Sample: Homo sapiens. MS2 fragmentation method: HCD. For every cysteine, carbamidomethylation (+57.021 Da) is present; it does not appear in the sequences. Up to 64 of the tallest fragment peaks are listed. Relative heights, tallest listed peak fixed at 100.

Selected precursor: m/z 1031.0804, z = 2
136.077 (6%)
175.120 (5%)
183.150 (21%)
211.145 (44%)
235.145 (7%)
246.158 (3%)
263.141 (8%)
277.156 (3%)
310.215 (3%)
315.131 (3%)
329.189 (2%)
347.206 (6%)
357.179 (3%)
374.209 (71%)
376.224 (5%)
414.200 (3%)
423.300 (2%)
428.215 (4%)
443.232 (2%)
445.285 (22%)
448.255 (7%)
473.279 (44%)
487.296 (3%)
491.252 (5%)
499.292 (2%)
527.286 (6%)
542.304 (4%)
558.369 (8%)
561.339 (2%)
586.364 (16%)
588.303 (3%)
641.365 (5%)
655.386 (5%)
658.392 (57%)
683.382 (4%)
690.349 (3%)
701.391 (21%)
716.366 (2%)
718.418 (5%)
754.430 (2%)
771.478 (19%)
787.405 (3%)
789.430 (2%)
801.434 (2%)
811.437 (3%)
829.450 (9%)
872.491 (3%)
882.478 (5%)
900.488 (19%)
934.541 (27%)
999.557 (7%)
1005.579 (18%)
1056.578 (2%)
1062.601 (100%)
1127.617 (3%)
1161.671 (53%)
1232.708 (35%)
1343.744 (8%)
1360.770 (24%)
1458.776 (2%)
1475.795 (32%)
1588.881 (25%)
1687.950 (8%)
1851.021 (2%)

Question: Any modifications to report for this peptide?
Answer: No reportable modification.

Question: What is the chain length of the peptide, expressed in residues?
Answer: Length: 19 residues.

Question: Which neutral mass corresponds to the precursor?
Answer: With 1.00728 as the proton mass, (m/z − 1.00728) × 2 = 2060.146 Da.

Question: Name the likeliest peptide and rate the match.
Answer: PLYVLDQAVGAYLPLTTAR
Probability correct: 99%

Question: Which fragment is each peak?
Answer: 1062.601 [y10+]; 374.209 [b3+]; 658.392 [y6+]; 1161.671 [y11+]; 473.279 [b4+]; 211.145 [b2+]; 1232.708 [y12+]; 1475.795 [y14+]; 934.541 [y8+]; 1588.881 [y15+]; 1360.770 [y13+]; 445.285 [a4+]; 183.150 [a2+]; 701.391 [b6+]; 771.478 [y7+]; 900.488 [b8+]; 1005.579 [y9+]; 586.364 [b5+]; 829.450 [b7+]; 1343.744 [y13-NH3+]; 1687.950 [y16+]; 558.369 [a5+]; 263.141 [int. YV]; 999.557 [b9+]; 448.255 [y4+]; 235.145 [int. YV-CO]; 136.077 [imm. Y]; 347.206 [y3+]; 641.365 [y6-NH3+]; 175.120 [y1+]; 491.252 [int. YVLD]; 376.224 [int. LYV]; 882.478 [b8-H2O+]; 683.382 [b6-H2O+]; 428.215 [int. LDQA]; 872.491 [a8+]; 811.437 [b7-H2O+]; 1127.617 [b11+]; 246.158 [y2+]; 315.131 [int. DQA]; 357.179 [int. LDQ]; 277.156 [int. LY]; 487.296 [int. YLPL]; 414.200 [int. DQAV]; 1851.021 [y17+]; 1458.776 [y14-NH3+]; 1056.578 [b10+]; 561.339 [y5+]

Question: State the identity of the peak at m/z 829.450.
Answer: The identity of the m/z 829.450 peak is b7+: the first 7 residues (PLYVLDQ), charge 1+.

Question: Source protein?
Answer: Long-chain fatty acid transport protein 3 (SLC27A3, Q5K4L6), residues 654 to 672.